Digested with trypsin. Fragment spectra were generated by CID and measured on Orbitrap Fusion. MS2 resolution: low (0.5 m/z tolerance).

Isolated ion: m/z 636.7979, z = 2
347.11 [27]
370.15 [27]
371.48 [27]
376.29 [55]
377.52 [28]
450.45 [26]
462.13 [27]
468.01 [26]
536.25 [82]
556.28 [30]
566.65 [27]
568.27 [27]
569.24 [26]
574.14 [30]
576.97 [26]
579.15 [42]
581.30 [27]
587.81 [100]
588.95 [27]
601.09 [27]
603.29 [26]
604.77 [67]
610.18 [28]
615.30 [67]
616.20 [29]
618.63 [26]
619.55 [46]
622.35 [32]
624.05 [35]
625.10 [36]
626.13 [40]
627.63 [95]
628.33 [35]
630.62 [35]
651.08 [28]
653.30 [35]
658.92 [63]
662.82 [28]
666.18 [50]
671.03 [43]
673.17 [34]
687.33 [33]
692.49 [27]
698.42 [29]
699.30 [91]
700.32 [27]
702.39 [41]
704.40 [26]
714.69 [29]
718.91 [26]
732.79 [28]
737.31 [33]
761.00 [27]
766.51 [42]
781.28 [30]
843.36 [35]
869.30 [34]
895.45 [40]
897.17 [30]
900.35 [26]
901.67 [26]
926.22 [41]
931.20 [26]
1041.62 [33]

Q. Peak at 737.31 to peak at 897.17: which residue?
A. Measured gap 159.86 versus residue mass 160.03: a match to cysteine (C) with carbamidomethylation.

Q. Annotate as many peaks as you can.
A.
mz,ion
376.29,y1 +K[TMT6plex]
536.25,y2 +C[Carbamidomethyl]
699.30,y3 +Y
869.30,y5 +GL
926.22,y6 +G
1041.62,y7 +D
347.11,b3 +C[Carbamidomethyl]AD
574.14,b6 +GGL
737.31,b7 +Y
897.17,b8 +C[Carbamidomethyl]
627.63,precursor-H2O++
700.32,y3 isotope

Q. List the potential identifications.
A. C[Carbamidomethyl]ADGGLYC[Carbamidomethyl]K[TMT6plex]
Confidence: 99%

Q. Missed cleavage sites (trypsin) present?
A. None were missed.

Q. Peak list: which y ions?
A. y1, y2, y3, y5, y6 and y7.

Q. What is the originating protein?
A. 1,4-alpha-glucan-branching enzyme (GBE1, Q04446), residues 81 to 89.

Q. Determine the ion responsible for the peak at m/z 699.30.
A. m/z: 699.30 | Ion: y3 | Description: the last 3 residues (YCK), charge 1+